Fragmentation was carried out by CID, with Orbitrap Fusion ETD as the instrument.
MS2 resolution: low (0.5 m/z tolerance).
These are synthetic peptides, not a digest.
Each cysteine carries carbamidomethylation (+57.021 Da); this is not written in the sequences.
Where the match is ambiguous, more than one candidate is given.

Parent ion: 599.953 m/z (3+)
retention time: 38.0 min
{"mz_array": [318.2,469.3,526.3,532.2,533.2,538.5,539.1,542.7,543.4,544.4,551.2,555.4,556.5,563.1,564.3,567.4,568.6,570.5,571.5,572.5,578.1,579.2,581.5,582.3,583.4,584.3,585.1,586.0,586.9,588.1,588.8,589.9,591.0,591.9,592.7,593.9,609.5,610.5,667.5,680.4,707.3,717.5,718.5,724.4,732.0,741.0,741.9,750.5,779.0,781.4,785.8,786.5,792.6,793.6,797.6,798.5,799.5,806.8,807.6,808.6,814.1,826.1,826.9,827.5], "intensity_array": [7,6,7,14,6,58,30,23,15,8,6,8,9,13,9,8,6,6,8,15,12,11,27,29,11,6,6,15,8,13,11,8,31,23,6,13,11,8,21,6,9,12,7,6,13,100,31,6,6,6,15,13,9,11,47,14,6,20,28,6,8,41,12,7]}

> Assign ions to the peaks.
{"318.2": "b3", "532.2": "y15 3+", "538.5": "y4", "581.5": "y11 2+", "667.5": "y13 2+", "680.4": "y6", "741.0": "y14 2+", "781.4": "y7", "797.6": "y15 2+", "826.1": "y16 2+"}

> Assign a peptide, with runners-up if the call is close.
FGIFDGHGGETAAEYVK 99%

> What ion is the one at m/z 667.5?
The peak at m/z 667.5 is y13 2+: the last 13 residues (DGHGGETAAEYVK), charge 2+.